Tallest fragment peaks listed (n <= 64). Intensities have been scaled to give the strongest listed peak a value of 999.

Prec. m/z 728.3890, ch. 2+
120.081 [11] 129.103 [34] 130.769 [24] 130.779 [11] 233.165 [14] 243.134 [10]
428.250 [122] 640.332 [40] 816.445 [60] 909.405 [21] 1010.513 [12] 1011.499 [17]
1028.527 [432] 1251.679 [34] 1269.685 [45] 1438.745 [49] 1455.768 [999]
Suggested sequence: KLADPDEVARRW
Conf.: probable, 90%
Modifications: none; Chemical formula: C64H102N20O19; Calculated mass: 1454.7630 Da; Precursor mass error: +0.3 ppm; Intensity explained: 89%; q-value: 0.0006; Measured neutral mass: 1454.763 Da
Labelled peaks: 428.250 [b4] | 640.332 [b6] | 816.445 [y6] | 1010.513 [y8-H2O] | 1011.499 [y8-NH3] | 1028.527 [y8] | 1251.679 [b11] | 1455.768 [parent]

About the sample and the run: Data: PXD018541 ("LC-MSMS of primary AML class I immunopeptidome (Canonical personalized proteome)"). The sample comes from Homo sapiens. Recorded for this sample: material: leukemic blasts; clinical group: acute myeloid leukemia; extract: MHC class I peptides. Digestion enzyme: none used. Spectra from Q Exactive HF.